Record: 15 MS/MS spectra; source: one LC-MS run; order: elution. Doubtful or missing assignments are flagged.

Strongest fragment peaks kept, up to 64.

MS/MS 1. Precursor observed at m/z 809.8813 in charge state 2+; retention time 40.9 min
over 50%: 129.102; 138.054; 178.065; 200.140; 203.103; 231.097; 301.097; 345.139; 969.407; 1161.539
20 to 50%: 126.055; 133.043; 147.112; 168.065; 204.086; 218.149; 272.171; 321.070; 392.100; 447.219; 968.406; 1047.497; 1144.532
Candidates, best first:
#1 TENLNDDEKLNN(deam)AK - 0.80
#2 TENLNDDEKLN(deam)NAK - 0.20
Too few site-determining ions to place the modification firmly.
Labelled peaks, assuming the first: b2+ at 231.097; y10+ at 1161.539; b3+ at 345.139; a2+ at 203.103; y1-H2O+ at 129.102; y2-H2O+ at 200.140; y4+ at 447.219; y2+ at 218.149; y1+ at 147.112; y9+ at 1047.497

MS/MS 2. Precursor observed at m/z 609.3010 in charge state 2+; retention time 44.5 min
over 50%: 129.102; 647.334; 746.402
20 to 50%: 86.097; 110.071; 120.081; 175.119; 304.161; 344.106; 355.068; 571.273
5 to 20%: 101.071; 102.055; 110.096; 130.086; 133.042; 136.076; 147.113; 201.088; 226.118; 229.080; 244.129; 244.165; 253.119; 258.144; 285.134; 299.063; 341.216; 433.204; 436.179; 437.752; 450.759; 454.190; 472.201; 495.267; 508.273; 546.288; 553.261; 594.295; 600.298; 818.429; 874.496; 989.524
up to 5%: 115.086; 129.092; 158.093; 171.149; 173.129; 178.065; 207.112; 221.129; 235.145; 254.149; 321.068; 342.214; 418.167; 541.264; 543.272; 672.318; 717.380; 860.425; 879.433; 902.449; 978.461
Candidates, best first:
#1 (+26)-SDDKVTLEER - 0.90
Calculated monoisotopic mass: 1216.5935 Da
Error: -5.0 ppm
Bond coverage: 8 of 9
Labelled peaks: y5+ at 647.334; y6+ at 746.402; y2+ at 304.161; y1+ at 175.119; b5+ at 571.273; imm(L/I) at 86.097; b3+ at 344.106; b2+ at 229.080; int DK at 244.129; a2+ at 201.088; y4+ at 546.288; y3+ at 433.204; b4+ at 472.201; b4-H2O+ at 454.190; prec-H2O++ at 600.298; b5-H2O+ at 553.261; imm(E) at 102.055; y7+ at 874.496; y8+ at 989.524; y7++ at 437.752; y8++ at 495.267; a5+ at 543.272; b6+ at 672.318; y1-NH3+ at 158.093

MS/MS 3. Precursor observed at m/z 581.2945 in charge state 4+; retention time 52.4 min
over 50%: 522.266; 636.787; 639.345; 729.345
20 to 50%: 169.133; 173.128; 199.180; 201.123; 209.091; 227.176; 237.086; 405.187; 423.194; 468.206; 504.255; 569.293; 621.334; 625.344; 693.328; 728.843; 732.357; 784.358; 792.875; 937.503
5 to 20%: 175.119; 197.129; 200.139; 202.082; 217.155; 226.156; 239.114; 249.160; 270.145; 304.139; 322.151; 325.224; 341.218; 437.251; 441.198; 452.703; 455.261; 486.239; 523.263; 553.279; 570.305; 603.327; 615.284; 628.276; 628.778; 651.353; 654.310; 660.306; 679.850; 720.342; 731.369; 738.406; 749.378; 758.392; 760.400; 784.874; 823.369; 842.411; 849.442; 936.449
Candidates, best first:
#1 KPVDEYKDC(cam)HLAQVPSHTVV - 0.99
Calculated monoisotopic mass: 2321.1474 Da
Error: +0.6 ppm
Bond coverage: 11 of 19
Labelled peaks: y6+ at 639.345; int PSHTV at 522.266; b10++ at 636.787; b12++ isotope at 729.345; y6-H2O+ at 621.334; b12++ at 728.843; b13++ at 792.875; b5+ at 569.293; b13-NH3++ at 784.358; b6+ at 732.357; y9+ at 937.503; b11++ at 693.328; b12-NH3++ at 720.342; int PSH at 322.151; b10-NH3++ isotope at 628.778; y7+ at 738.406; b10-NH3++ at 628.276; y4+ at 455.261; y2+ at 217.155; y4-H2O+ at 437.251; int PSH-H2O at 304.139; b12+++ at 486.239; b14++ at 842.411; b3+ at 325.224; y8-NH3+ at 849.442; int PVDE at 441.198; b2+ at 226.156

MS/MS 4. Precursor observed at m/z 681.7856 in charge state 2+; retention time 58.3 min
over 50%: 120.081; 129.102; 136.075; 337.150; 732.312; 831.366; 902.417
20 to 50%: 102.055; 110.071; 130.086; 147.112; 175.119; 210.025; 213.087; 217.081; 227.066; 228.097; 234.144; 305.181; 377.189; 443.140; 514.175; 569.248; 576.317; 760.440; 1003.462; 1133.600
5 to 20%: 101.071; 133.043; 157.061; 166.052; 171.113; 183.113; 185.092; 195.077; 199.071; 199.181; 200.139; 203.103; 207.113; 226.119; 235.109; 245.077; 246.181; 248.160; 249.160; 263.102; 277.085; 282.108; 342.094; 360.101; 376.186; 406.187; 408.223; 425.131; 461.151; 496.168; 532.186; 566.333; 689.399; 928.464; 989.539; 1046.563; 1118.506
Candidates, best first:
#1 (ac)-SDDTAVYYC(cam)AR - 0.85
Calculated monoisotopic mass: 1361.5558 Da
Error: +0.6 ppm
Bond coverage: 8 of 10
Labelled peaks: y5+ at 732.312; imm(Y) at 136.075; y7+ at 902.417; b4-H2O+ at 443.140; y4+ at 569.248; b5-H2O+ at 514.175; b2-H2O+ at 227.066; a1+ at 102.055; y1+ at 175.119; y8+ at 1003.462; a2+ at 217.081; b3+ at 360.101; b5+ at 532.186; b4+ at 461.151; b2+ at 245.077; y3+ at 406.187; imm(C(cam)) at 133.043; y9+ at 1118.506; int AV at 171.113; b3-H2O+ at 342.094

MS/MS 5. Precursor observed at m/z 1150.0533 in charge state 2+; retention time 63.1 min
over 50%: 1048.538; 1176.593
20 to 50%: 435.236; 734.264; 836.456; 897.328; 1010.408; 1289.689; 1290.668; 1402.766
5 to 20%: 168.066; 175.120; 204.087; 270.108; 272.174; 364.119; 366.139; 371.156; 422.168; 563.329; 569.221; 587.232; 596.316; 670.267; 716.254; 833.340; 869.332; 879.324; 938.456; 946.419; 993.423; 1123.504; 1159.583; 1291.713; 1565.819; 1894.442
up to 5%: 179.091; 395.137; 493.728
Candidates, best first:
#1 (+26)-GGETSEM(ox)YLIQPDSSVKPYR - 0.90
Calculated monoisotopic mass: 2298.0838 Da
Error: +3.6 ppm
Bond coverage: 12 of 19
Labelled peaks: y9+ at 1048.538; y10+ at 1176.593; y3+ at 435.236; b8+ at 897.328; b7+ at 734.264; y11+ at 1289.689; b9+ at 1010.408; y12+ at 1402.766; y7+ at 836.456; b6+ at 587.232; b4+ at 371.156; y4+ at 563.329; y13+ at 1565.819; b6-H2O+ at 569.221; y10-NH3+ at 1159.583; b10+ at 1123.504; y1+ at 175.120; b7-CH4SO+ at 670.267; int SEM(ox) at 364.119; b9-CH4SO+ at 946.419; a8+ at 869.332; b8-H2O+ at 879.324; b7-H2O+ at 716.254; b3+ at 270.108

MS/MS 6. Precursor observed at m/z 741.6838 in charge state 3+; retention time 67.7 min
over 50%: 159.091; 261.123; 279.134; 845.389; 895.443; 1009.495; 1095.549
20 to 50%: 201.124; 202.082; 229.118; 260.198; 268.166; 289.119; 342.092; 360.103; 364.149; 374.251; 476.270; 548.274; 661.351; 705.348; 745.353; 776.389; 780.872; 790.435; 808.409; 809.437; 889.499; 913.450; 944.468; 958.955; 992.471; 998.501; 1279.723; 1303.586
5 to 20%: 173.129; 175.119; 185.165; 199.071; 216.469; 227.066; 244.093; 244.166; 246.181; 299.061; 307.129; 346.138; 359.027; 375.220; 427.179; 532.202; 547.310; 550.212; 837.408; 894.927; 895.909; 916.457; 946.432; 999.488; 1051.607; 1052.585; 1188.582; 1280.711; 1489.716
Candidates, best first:
#1 (ac)-TYGADLASVDFQHASEDARK - 0.80
Labelled peaks: a2+ at 279.134; y8-H2O+ at 895.443; y3+ at 374.251; y18++ at 958.955; b2-H2O+ at 289.119; y8+ at 913.450; b3+ at 364.149; y11+ at 1303.586; y14++ at 780.872; y7+ at 776.389; y6+ at 705.348; y13++ at 745.353; b3-H2O+ at 346.138; y16++ at 894.927; b2+ at 307.129; int GAD at 244.093; y15++ at 837.408; b5-H2O+ at 532.202; b5+ at 550.212; y13+ at 1489.716; y10+ at 1188.582

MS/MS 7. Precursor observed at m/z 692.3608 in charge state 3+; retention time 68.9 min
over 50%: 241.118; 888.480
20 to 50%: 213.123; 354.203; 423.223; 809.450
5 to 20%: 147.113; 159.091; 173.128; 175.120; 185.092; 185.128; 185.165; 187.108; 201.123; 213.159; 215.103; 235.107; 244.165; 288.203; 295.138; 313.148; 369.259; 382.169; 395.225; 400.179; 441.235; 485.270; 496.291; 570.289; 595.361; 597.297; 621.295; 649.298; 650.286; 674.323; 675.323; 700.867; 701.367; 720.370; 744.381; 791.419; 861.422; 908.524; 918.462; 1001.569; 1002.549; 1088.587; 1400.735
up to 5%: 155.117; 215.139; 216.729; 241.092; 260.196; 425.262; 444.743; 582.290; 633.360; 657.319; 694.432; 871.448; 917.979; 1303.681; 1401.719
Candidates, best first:
#1 (+26)-VDLSFSPSQSLPASHAHLR - 0.85
Calculated monoisotopic mass: 2074.0596 Da
Error: +0.5 ppm
Bond coverage: 15 of 18
Labelled peaks: y8+ at 888.480; b2+ at 241.118; b4-H2O+ at 423.223; a2+ at 213.123; b3+ at 354.203; b6+ at 675.323; y10+ at 1088.587; y1+ at 175.120; b4+ at 441.235; y9+ at 1001.569; int PSQ-H2O at 295.138; int PSQ at 313.148; y13++ isotope at 701.367; y14++ at 744.381; int LS at 201.123; y4+ at 496.291; int SPSQ at 400.179; y13++ at 700.867; int LS-CO at 173.128; int SP at 185.092; y7+ at 791.419; int SF at 235.107; y2+ at 288.203; b5-H2O+ at 570.289; y13+ at 1400.735; y17++ at 917.979; y3+ at 425.262; y5+ at 633.360; b6-H2O+ at 657.319; y8++ at 444.743; y8-NH3+ at 871.448; y12+ at 1303.681

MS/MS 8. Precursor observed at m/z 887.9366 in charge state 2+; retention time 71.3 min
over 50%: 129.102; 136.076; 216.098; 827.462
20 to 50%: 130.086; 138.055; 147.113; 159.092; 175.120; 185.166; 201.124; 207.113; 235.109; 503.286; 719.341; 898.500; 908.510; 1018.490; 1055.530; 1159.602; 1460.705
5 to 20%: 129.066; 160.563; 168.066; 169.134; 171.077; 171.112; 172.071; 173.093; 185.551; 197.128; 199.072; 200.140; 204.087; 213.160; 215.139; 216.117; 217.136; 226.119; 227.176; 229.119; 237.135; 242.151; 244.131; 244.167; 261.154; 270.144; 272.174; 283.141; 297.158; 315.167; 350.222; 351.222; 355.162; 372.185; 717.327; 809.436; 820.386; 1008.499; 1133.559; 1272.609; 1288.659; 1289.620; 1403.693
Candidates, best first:
#1 TNVGDEGGFAPNILENK - 0.99
Calculated monoisotopic mass: 1773.8533 Da
Error: +3.0 ppm
Bond coverage: 10 of 16
Labelled peaks: b2+ at 216.098; y7+ at 827.462; y1-H2O+ at 129.102; y1+ at 147.113; y1-NH3+ at 130.086; y11+ at 1159.602; y8+ at 898.500; y4+ at 503.286; y14+ at 1460.705; b3+ at 315.167; y2+ at 261.154; int APN at 283.141; b13+ at 1272.609; b4-NH3+ at 355.162; b4+ at 372.185; y12+ at 1288.659; y13+ at 1403.693; b2-NH3+ at 199.072; y2-NH3+ at 244.131; b3-H2O+ at 297.158

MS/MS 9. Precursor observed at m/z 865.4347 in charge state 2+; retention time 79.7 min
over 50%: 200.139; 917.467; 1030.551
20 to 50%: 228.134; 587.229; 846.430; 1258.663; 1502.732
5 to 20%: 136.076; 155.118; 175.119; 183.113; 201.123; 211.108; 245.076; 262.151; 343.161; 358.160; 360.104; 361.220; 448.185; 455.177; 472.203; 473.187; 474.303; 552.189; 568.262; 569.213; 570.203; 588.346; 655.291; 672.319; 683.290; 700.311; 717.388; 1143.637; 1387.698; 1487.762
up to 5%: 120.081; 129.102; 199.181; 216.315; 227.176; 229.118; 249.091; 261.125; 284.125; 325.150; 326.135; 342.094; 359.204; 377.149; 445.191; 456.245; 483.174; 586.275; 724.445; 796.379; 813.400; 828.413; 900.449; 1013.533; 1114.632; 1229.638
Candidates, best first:
#1 NLDEDIIAEENIVSR - 0.99
Calculated monoisotopic mass: 1728.8530 Da
Error: +1.1 ppm
Bond coverage: 13 of 14
Labelled peaks: y8+ at 917.467; y9+ at 1030.551; a2+ at 200.139; b2+ at 228.134; y7+ at 846.430; b5+ at 587.229; y13+ at 1502.732; y11+ at 1258.663; y10+ at 1143.637; y6+ at 717.388; int DED at 360.104; b6+ at 700.311; y2+ at 262.151; b3+ at 343.161; y5+ at 588.346; y12+ at 1387.698; int LDED at 473.187; y3+ at 361.220; b4+ at 472.203; b2-NH3+ at 211.108; b5-NH3+ at 570.203; int DE at 245.076; y1+ at 175.119; b6-NH3+ at 683.290; b4-NH3+ at 455.177; a6+ at 672.319; y4+ at 474.303; int LD-CO at 201.123; int LDE at 358.160; int LD at 229.118; b7+ at 813.400; b3-NH3+ at 326.135; y8-NH3+ at 900.449; b7-NH3+ at 796.379; y9-NH3+ at 1013.533; y7-H2O+ at 828.413; int II at 227.176; int ENIV at 456.245; int II-CO at 199.181; b3-H2O+ at 325.150; int DED-H2O at 342.094

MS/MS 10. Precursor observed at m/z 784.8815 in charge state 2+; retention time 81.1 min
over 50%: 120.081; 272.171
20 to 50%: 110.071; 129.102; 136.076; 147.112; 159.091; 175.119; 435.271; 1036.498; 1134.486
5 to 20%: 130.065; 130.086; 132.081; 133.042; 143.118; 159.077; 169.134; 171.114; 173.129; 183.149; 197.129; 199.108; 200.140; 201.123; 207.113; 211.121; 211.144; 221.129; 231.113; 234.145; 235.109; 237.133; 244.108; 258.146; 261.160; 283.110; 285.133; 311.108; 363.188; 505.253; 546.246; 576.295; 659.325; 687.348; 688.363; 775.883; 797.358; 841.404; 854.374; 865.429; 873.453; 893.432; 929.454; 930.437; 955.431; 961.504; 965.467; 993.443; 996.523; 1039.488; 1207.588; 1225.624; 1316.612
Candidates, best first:
#1 (+26)-ARFEELC(cam)SDLFR - 0.30
Labelled peaks: imm(F) at 120.081; y1+ at 175.119; y3+ at 435.271; b9+ at 1134.486; imm(C(cam)) at 133.042; y6+ at 797.358; y8+ at 1039.488; b2-NH3+ at 237.133

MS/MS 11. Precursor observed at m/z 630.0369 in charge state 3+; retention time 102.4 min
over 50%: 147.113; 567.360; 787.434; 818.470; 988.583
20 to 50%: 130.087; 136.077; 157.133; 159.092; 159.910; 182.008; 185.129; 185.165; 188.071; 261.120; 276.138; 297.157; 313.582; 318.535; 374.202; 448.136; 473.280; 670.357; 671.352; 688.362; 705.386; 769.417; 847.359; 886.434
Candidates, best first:
#1 EGKPYLVLGLLW(diox)QVIK - 0.35
Labelled peaks: y8+ at 988.583; y6+ at 818.470; b7+ at 787.434; y1+ at 147.113; b7-H2O+ at 769.417; imm(Y) at 136.077; y5+ at 705.386; b6+ at 688.362; imm(W) at 159.092; y1-NH3+ at 130.087; b6-H2O+ at 670.357; b6-NH3+ at 671.352; int PY at 261.120; b3-H2O+ at 297.157

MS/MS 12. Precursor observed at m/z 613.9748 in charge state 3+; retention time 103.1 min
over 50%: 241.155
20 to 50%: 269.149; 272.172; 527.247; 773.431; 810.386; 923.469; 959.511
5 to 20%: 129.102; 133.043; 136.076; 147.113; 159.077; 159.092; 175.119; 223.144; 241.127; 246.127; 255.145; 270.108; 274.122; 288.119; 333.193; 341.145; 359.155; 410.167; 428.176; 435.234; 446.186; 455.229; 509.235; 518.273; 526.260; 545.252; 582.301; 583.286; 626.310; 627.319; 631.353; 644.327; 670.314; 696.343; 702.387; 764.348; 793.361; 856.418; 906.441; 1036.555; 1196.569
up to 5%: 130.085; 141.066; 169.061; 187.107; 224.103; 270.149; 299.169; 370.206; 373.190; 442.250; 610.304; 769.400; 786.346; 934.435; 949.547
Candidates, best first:
#1 (ac)-SGTASVVC(cam)LLNNFYPR - 0.85
Calculated monoisotopic mass: 1838.8985 Da
Error: +2.2 ppm
Bond coverage: 13 of 15
Labelled peaks: y6+ at 810.386; b6-H2O+ at 527.247; y2+ at 272.172; y7+ at 923.469; b5-H2O+ at 428.176; y3+ at 435.234; y4+ at 582.301; imm(C(cam)) at 133.043; y5+ at 696.343; b3+ at 288.119; y1+ at 175.119; b4-H2O+ at 341.145; y8+ at 1036.555; imm(Y) at 136.076; b3-H2O+ at 270.108; b4+ at 359.155; b5+ at 446.186; b7+ at 644.327; b7-H2O+ at 626.310; int C(cam)L-CO at 246.127; int C(cam)L at 274.122; y2-NH3+ at 255.145; b6+ at 545.252; y6-NH3+ at 793.361; y7-NH3+ at 906.441; a2+ at 159.077; int VC(cam)L at 373.190; int SV at 187.107; b8-H2O+ at 786.346; b2-H2O+ at 169.061

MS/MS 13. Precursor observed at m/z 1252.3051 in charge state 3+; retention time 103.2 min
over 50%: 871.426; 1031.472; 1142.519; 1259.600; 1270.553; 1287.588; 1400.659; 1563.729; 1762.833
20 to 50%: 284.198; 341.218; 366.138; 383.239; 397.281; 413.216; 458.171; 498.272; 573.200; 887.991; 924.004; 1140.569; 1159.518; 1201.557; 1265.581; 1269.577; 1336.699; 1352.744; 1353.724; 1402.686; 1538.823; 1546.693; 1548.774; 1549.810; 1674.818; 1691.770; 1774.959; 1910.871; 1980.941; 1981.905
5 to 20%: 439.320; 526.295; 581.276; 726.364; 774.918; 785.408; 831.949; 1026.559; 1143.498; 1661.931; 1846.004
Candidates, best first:
#1 FK(cam)DLGEENFKALVLIAFAQYLQQC(cam)PFEDHVK - 0.15
#2 FKDLGEENFK(cam)ALVLIAFAQYLQQC(cam)PFEDHVK - 0.15
Too few site-determining ions to place the modification firmly.
Labelled peaks, assuming the first: y7+ at 871.426; y11+ at 1400.659; y8+ at 1031.472; y10+ at 1287.588; y12+ at 1563.729; y10-NH3+ at 1270.553; y14+ at 1762.833; y3+ at 383.239; y9+ at 1159.518; int ALVL at 397.281; y4+ at 498.272; int ALV at 284.198; y13+ at 1691.770; y16+ at 1980.941; b15+ at 1774.959; y10-H2O+ at 1269.577; b23-H2O++ at 1353.724; b15++ at 887.991; y12-NH3+ at 1546.693; b16+ at 1846.004; b13++ at 774.918

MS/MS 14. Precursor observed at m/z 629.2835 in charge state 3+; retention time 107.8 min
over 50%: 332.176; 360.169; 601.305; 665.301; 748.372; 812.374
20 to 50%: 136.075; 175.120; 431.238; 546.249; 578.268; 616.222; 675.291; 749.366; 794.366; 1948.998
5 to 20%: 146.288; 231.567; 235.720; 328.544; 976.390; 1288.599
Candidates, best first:
#1 (+26)-FWWENEGVFSM(ox)QQR - 0.90
Calculated monoisotopic mass: 1884.8254 Da
Error: +1.8 ppm
Bond coverage: 8 of 13
Labelled peaks: y6+ at 812.374; b2+ at 360.169; y6-CH4SO+ at 748.372; y5-CH4SO+ at 601.305; y5+ at 665.301; a2+ at 332.176; b3+ at 546.249; y1+ at 175.120; b4+ at 675.291; y4+ at 578.268; y3+ at 431.238; y6-H2O+ at 794.366

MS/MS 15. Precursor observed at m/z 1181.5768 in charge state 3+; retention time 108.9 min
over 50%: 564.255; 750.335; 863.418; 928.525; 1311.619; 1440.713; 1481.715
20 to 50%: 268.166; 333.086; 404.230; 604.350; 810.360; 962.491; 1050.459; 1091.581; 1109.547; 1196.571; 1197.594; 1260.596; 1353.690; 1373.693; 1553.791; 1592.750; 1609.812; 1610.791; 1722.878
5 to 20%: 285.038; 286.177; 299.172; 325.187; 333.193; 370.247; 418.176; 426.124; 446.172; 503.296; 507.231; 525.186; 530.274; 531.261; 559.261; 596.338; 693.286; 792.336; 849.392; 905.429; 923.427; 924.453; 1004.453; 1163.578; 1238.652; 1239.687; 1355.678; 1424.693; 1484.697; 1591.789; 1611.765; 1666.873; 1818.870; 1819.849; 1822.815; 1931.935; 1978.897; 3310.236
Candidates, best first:
#1 KAGIC(cam)FGDSGGPLIC(cam)DGIIQGIDSFVIWGC(cam)ATR via the M+2 peak - 0.99
Calculated monoisotopic mass: 3539.7000 Da
Bond coverage: 19 of 32
Labelled peaks: y6+ at 750.335; y13+ at 1481.715; y7+ at 863.418; y5+ at 564.255; y11+ at 1311.619; b14+ at 1373.693; y10+ at 1196.571; y8+ at 962.491; y15+ at 1722.878; b13+ at 1260.596; y14-NH3+ at 1592.750; int C(cam)DG at 333.086; int GPL at 268.166; y9+ at 1109.547; y21++ at 1197.594; b11+ at 1050.459; y12+ at 1424.693; int IC(cam)DG at 446.172; b18+ at 1818.870; b19+ at 1931.935; int IQG at 299.172; b8+ at 849.392; b5+ at 530.274; y14-H2O+ at 1591.789; y4+ at 507.231; int GGPL at 325.187; b14-H2O+ at 1355.678; b4+ at 370.247

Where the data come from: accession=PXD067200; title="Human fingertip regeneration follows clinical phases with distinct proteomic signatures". Organism: Homo sapiens. Sample details: material: wound fluid; clinical group: fingertip amputation wound; treatment: silicone finger cap. Proteolysis was carried out with trypsin. The data come from Q Exactive HF.